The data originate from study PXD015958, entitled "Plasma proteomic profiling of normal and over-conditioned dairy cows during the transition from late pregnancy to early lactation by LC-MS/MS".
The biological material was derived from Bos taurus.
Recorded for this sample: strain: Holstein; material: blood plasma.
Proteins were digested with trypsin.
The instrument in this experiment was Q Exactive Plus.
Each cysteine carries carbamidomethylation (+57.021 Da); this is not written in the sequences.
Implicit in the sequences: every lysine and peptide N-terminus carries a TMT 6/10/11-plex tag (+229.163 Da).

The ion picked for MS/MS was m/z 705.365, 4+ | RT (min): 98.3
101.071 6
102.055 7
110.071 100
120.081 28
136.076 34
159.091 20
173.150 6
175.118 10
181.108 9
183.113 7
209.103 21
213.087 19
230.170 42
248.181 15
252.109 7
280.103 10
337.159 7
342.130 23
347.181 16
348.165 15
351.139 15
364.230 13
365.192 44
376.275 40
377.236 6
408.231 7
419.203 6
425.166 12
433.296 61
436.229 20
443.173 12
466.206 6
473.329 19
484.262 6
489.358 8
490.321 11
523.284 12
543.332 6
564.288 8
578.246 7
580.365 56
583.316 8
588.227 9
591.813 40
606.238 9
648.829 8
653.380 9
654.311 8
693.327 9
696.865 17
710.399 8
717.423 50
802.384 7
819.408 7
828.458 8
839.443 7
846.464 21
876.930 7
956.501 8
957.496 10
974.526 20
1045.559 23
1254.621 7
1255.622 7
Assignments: 230.170 -> cleaved tag, 136.076 -> imm. Y, 120.081 -> imm. F, 490.321 -> b2, 175.118 -> y1, 653.380 -> b3, 710.399 -> b4, 876.930 -> y16++, 102.055 -> imm. E, 819.408 -> y15++, 839.443 -> b5, 101.071 -> imm. Q, 377.236 -> b1
Best candidate: FLYGEQVDGTAFVIFGVQDGDRR [high]
Chemical formula: C125[13C]4H193N32[15N]O38 | Protein: Complement C3 (C3, Q2UVX4) | Species: Bos taurus